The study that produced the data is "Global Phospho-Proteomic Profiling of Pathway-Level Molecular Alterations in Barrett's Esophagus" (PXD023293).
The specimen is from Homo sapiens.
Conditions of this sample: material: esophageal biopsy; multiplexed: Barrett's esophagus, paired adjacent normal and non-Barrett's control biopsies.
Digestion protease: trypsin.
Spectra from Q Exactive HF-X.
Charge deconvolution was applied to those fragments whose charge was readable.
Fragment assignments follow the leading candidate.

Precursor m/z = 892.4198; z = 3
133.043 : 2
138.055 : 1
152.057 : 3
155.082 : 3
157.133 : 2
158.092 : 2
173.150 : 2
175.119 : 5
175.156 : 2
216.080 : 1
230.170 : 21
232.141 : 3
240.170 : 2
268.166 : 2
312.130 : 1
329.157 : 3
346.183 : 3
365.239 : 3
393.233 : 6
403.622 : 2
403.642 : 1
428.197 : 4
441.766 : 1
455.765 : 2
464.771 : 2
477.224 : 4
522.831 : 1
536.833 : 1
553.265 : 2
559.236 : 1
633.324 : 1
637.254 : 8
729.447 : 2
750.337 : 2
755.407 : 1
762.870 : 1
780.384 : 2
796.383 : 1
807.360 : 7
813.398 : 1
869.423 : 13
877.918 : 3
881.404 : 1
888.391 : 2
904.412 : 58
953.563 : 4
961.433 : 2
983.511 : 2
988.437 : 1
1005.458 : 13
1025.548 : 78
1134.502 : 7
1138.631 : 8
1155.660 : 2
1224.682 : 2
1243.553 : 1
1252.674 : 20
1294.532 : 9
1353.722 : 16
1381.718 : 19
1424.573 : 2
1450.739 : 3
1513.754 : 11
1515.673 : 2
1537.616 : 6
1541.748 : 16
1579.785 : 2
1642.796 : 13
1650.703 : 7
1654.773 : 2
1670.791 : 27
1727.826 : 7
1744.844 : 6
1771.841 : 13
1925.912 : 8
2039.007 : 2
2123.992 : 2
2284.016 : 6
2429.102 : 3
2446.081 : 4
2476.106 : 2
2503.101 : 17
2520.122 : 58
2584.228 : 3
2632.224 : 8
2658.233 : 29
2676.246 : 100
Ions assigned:
  175.119 y1 +R
  232.141 y2 +G
  346.183 y3 +N
  477.224 y4 +M
  637.254 y5 +C(+57.02)
  750.337 y6 +I
  807.360 y7 +G
  904.412 y8 +P
  1005.458 y9 +T
  1134.502 y10 +E
  1294.532 y11 +C(+57.02)
  1537.616 y13 +NE
  1650.703 y14 +I
  393.233 b1 +(+229.16)-Y
  553.265 b2 +C(+57.02)
  455.765 b3++ +K(+229.16)
  1025.548 b4 +D
  1138.631 b5 +I
  1252.674 b6 +N
  1381.718 b7 +E
  1541.748 b8 +C(+57.02)
  1670.791 b9 +E
  1771.841 b10 +T
  1925.912 b12 +PG
  2039.007 b13 +I
  158.092 y1-NH3
  329.157 y3-NH3
  988.437 y9-NH3
  559.236 y10-NH3++
  762.870 b8-NH3++
  365.239 a1
  1224.682 a6
  1353.722 a7
  1513.754 a8
  1642.796 a9
  155.082 int PG
  268.166 int PGI
  428.197 int PGIC(+57.02)
  633.324 int C(+57.02)K(+229.16)D
  133.043 Imm-C(cam)
  230.170 tag ion
Proposed peptides: {"(+229.16)-YC(+57.02)K(+229.16)DINEC(+57.02)ETPGIC(+57.02)MNGR": 0.99}
Mass error: -0.1 ppm; Intensity explained: 57%; Backbone bonds with an ion: 17 of 17; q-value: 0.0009; Species: Homo sapiens; Observed mass: 2674.238 Da; Order not fixed by the main ion series: none